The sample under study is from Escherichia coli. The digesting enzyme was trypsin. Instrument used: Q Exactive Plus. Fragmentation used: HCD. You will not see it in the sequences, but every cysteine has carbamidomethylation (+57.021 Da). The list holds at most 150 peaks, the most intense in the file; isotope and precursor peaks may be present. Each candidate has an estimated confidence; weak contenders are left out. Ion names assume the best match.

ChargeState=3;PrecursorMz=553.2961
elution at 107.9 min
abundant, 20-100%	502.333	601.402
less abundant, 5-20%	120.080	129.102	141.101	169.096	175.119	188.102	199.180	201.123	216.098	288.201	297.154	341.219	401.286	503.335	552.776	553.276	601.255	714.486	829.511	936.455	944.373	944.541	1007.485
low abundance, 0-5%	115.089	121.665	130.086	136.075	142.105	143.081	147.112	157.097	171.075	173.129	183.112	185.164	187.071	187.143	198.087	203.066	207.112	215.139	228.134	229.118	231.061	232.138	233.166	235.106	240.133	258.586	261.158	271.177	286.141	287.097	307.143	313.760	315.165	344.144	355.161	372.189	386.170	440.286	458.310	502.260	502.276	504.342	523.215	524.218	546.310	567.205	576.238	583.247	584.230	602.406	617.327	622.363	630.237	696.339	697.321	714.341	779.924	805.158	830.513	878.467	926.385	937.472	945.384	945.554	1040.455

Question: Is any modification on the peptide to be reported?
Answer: No reportable modification.

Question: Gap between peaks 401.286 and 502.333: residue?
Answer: The gap equals 101.047 and corresponds to threonine (T), which has a residue mass of 101.048.

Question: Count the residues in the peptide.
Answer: Peptide length = 15 residues.

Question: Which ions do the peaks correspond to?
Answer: 175.119 is y1 +R, 288.201 is y2 +L, 401.286 is y3 +I, 502.333 is y4 +T, 601.402 is y5 +V, 714.486 is y6 +L, 829.511 is y7 +D, 944.541 is y8 +D, 216.098 is b2 +NT, 315.165 is b3 +V, 372.189 is b4 +G, 601.255 is b6 +DN, 714.341 is b7 +L, 271.177 is y2-NH3, 198.087 is b2-H2O, 297.154 is b3-H2O, 355.161 is b4-NH3, 583.247 is b6-H2O, 584.230 is b6-NH3, 697.321 is b7-NH3, 926.385 is b9-H2O, 1040.455 is b10-NH3, 188.102 is a2, 129.102 is internal VG-CO, 157.097 is internal VG, 173.129 is internal TV-CO, 183.112 is internal TV-H2O, 187.143 is internal TI-CO, 201.123 is internal TV, 203.066 is internal DD-CO, 215.139 is internal TI, 228.134 is internal NL, 229.118 is internal LD, 231.061 is internal DD, 287.097 is internal GDN, 344.144 is internal LDD, 503.335 is y4 iso1, 504.342 is y4 iso2, 602.406 is y5 iso1, 830.513 is y7 iso1

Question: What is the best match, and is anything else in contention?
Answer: NTVGDNLDDLVTILR
Match confidence: confident

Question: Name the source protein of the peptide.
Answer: NMN amidohydrolase-like protein YfaY (yfaY, P77808), residues 41 to 55.

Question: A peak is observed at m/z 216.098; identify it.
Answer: m/z 216.098 is b2: the first 2 residues (NT), charge 1+.

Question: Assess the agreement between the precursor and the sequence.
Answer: Calc. m/z 553.2967, error -1.1 ppm.